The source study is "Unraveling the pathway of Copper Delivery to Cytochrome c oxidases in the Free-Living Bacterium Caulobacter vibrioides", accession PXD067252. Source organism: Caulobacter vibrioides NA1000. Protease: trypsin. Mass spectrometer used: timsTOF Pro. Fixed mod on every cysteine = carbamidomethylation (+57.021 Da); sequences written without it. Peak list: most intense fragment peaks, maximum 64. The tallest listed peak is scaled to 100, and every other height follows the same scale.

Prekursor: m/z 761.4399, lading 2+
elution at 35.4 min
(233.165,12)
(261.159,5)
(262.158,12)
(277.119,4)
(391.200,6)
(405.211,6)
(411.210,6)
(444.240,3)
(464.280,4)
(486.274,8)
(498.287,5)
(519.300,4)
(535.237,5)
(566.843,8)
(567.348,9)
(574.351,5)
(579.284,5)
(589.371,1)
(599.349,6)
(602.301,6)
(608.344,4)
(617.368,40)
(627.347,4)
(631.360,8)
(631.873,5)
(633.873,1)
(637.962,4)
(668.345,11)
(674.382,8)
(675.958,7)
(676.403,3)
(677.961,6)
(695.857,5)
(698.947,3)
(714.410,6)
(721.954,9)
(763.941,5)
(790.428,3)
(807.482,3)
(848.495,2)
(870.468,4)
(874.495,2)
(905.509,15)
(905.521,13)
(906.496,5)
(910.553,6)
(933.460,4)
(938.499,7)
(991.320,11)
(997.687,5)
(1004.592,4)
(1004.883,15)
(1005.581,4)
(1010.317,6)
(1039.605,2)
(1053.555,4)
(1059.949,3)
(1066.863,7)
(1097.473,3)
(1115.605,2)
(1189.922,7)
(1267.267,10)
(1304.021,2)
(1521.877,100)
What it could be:
#1 FIEKVGTYNPLLK: 99%
Modifications: none; Formula: C73H116N16O19; Precursor mass error: +3.3 ppm; Explained intensity: 45%; Backbone bonds with an ion: 6 of 12; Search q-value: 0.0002; Protein: Small ribosomal subunit protein bS16 (rpsP, B8GVS9); Protein positions: 32-44; Species: Caulobacter vibrioides; Residues the ladder does not order: F1-I2, T7-Y8, N9-K13
Fragment matches:
a2: 233.17
b2: 261.16
y10 2+: 566.84
y5-NH3: 567.35
a5: 589.37
b5-H2O: 599.35
b5: 617.37
y11 2+: 631.36
b6: 674.38
y7: 848.50
y8: 905.51
b8: 938.50
y9: 1004.59
parent: 1521.88